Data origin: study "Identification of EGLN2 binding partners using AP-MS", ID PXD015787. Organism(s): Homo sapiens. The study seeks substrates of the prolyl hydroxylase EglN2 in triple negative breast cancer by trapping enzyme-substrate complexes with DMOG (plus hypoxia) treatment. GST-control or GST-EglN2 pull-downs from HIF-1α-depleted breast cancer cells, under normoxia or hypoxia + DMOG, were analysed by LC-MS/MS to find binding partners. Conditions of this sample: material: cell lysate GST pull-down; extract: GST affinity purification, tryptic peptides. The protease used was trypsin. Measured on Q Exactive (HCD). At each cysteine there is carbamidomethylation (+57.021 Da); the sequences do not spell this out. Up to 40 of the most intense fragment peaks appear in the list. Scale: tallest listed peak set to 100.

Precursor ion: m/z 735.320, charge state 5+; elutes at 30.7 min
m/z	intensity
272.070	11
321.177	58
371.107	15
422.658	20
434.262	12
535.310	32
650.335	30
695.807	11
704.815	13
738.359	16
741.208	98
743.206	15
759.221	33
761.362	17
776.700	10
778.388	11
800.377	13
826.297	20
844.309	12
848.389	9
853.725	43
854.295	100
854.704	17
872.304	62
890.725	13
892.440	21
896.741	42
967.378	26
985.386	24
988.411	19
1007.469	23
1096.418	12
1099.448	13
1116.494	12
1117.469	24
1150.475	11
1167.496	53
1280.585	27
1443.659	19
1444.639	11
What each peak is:
- 854.295: b7-H2O
- 741.208: b6-H2O
- 872.304: b7
- 321.177: y3
- 1167.496: y10
- 853.725: y22 3+
- 896.741: y23 3+
- 759.221: b6
- 535.310: y5
- 650.335: y6
- 1280.585: y11
- 967.378: b8-H2O
- 985.386: b8
- 1007.469: y9
- 892.440: y8
- 1443.659: y12
- 761.362: y7-NH3
- 738.359: y19 3+
- 371.107: b6-H2O 2+
- 800.377: y21 3+
- 844.309: a7
- 434.262: y4
- 1096.418: b9-H2O
- 778.388: y7
- 272.070: b2-H2O
- 1150.475: y10-NH3
- 776.700: y20 3+
Ranking:
1. ECCHGDLLECADDRADLAKYICDNQDTISSK - confident
Mods: only the fixed ones
Elemental formula: C147H234N44O58S4
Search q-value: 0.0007
Protein match: Albumin (ALB, P02769)
Protein positions: 267-297
Precursor neutral mass: 3671.564 Da